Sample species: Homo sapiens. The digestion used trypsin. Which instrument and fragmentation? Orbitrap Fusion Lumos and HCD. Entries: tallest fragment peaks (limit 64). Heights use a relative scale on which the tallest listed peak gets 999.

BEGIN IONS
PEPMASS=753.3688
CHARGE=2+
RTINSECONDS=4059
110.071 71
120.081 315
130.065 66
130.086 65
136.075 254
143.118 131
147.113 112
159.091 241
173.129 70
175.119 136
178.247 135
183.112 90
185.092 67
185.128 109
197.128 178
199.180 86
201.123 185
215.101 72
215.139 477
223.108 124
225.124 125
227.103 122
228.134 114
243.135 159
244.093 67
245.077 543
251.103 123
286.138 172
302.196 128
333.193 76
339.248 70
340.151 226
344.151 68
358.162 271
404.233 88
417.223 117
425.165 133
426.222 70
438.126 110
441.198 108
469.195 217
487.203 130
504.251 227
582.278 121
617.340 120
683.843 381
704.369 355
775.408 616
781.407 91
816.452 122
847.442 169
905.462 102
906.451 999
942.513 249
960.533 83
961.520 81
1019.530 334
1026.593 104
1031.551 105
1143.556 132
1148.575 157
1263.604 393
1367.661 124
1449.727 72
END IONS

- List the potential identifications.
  {"ELDELMASLSDFK[+8.0142]": "99%"}

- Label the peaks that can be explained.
  y2 at 302.196; y3 at 417.223; y4 at 504.251; y5 at 617.340; y6 at 704.369; y7 at 775.408; y8 at 906.451; y9 at 1019.530; y10 at 1148.575; y11 at 1263.604; b2 at 243.135; b3 at 358.162; b4 at 487.203; b2-H2O at 225.124; b3-H2O at 340.151; b4-H2O at 469.195; b5-H2O at 582.278; a2 at 215.139; int SL-CO at 173.129; int SL-H2O at 183.112; int SL at 201.123; int DE at 245.077; immonium F at 120.081

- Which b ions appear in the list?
  b2, b3 and b4.